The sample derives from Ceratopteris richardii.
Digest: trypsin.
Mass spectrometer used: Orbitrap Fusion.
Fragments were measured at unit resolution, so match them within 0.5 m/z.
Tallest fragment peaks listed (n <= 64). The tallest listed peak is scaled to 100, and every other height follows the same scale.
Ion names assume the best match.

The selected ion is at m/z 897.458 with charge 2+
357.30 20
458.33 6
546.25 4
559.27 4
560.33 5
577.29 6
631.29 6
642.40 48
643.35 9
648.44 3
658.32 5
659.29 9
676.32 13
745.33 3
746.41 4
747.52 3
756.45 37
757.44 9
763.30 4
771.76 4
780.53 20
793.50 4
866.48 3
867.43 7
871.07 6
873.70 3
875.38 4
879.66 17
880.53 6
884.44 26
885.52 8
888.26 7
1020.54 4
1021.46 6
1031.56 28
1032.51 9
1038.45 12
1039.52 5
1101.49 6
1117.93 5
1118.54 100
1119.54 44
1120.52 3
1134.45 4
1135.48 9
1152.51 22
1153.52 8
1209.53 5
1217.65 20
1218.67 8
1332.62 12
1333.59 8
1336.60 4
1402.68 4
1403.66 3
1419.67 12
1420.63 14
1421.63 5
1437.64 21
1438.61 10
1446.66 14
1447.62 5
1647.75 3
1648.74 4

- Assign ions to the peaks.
  y3 357.30, y4 458.33, y6 642.40, y7 756.45, y8 884.44, y9 1031.56, y10 1118.54, y11 1217.65, y12 1332.62, y13 1446.66, y14 2+ 780.53, b5 577.29, b6 676.32, b7 763.30, b9 1038.45, b10 1152.51, b12 1336.60, b13 1437.64, b15 1647.75, y8-H2O 866.48, y8-NH3 867.43, y10-NH3 1101.49, b5-H2O 559.27, b6-H2O 658.32, b6-NH3 659.29, b7-H2O 745.33, b7-NH3 746.41, b9-H2O 1020.54, b9-NH3 1021.46, b10-H2O 1134.45, b10-NH3 1135.48, b13-H2O 1419.67, b13-NH3 1420.63, a6 648.44, y6 isotope 643.35, y7 isotope 757.44, y8 isotope 885.52, y9 isotope 1032.51, b9 isotope 1039.52, y10 isotope 1119.54, b10 isotope 1153.52, y11 isotope 1218.67, y12 isotope 1333.59, b13-NH3 isotope 1421.63, b13 isotope 1438.61, y13 isotope 1447.62, b15 isotope 1648.74

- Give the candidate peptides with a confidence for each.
  YALNDVSFQNPSTPLK
Confidence: 0.99

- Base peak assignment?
  Identity of m/z 1118.54: y10 - the last 10 residues (SFQNPSTPLK), charge 1+.

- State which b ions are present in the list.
  b5, b6, b7, b9, b10, b12, b13 and b15.

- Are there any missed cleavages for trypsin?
  There are none.